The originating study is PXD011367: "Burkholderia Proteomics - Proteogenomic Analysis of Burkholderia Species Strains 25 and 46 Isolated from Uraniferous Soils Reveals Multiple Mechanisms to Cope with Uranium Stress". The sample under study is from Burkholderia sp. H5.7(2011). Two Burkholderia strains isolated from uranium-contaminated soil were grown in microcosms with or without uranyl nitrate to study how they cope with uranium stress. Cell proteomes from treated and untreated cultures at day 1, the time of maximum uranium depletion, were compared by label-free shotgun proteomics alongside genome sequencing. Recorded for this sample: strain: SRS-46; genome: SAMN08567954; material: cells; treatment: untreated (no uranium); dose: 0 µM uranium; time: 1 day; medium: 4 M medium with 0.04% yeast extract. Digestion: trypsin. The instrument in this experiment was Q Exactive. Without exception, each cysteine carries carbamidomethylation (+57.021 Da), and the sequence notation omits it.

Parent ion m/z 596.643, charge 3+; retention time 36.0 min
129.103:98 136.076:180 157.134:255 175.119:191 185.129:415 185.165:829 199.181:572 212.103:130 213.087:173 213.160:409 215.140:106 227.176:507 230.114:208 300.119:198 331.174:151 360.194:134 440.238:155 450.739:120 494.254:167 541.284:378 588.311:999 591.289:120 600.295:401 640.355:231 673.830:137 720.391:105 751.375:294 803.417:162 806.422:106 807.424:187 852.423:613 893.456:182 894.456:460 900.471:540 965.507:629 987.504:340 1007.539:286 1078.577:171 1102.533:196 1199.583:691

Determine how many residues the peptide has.
Residue count: 17.

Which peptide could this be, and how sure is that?
VLAGTFPDSPYVTGHAR (confidence 99%)

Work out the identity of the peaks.
136.076	imm Y
157.134	internal-LA-CO
175.119	y1
185.129	internal-LA
185.165	a2
212.103	internal-AGT-H2O
213.087	internal-PD
213.160	b2
230.114	internal-AGT
300.119	internal-PDS
360.194	internal-PYV
440.238	y4
450.739	y8^2
494.254	y9^2
541.284	y5
591.289	y11-H2O^2
600.295	y11^2
640.355	y6
673.830	y12^2
803.417	y7
894.456	parent^2
900.471	y8
987.504	y9
1102.533	y10
1199.583	y11

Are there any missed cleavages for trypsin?
No missed cleavages.

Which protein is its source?
Outer membrane protein assembly factor BamD (yfiO, A0AA89CDT0, Burkholderia cepacia), residues 248 to 264.

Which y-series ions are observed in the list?
y1, y4, y5, y6, y7, y8, y9, y10, y11 and y12.

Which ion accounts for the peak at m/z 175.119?
The identity of the m/z 175.119 peak is y1: the last residue (R), charge 1+.